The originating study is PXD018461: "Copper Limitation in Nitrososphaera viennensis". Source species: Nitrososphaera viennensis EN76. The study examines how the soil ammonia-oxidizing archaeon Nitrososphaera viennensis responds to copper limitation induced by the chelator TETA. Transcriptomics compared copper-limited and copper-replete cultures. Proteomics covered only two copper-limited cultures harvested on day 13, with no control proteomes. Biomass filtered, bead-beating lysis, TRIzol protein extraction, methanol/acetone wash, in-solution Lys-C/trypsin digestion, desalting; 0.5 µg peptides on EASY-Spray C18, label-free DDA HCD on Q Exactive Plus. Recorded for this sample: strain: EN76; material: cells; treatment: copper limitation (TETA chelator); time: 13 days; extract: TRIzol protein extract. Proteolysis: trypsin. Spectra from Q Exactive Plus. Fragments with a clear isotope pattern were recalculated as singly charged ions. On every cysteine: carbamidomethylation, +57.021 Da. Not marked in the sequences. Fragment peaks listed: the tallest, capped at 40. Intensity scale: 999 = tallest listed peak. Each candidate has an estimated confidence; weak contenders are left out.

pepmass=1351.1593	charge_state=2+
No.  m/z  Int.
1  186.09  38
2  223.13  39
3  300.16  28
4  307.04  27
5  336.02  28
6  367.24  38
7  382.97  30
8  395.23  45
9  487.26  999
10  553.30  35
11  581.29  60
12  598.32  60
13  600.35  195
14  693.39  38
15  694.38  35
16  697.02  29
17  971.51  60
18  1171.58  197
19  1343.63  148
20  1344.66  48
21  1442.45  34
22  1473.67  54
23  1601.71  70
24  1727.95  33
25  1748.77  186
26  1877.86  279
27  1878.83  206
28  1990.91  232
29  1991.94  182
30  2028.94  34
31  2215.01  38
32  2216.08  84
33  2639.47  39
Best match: EIGLANIIEFEEGDAESFHLPSQR - good, 90%
Chemical formula: C119H181N31O41 | Theoretical neutral mass: 2700.3031 Da | Precursor mass error: +0.3 ppm | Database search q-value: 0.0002 | From protein: Putative methyltransferase type 11 (NVIE_027650, A0A060HUD7) | Species: Nitrososphaera viennensis | Neutral mass: 2700.304 Da | Stretches of unproven order: E1-G3, L4-N6, G13-D14, A15-E16, S17-H19, P21-R24
Fragment assignments: 487.26 = y4; 1877.86 = y16; 1990.91 = y17; 1171.58 = y10; 600.35 = y5; 1748.77 = y15; 1343.63 = y12; 1601.71 = y14; 971.51 = y8; 581.29 = b6-NH3; 598.32 = b6; 395.23 = b4-H2O; 186.09 = int(AN); 693.39 = b7-H2O; 694.38 = b7-NH3; 300.16 = b3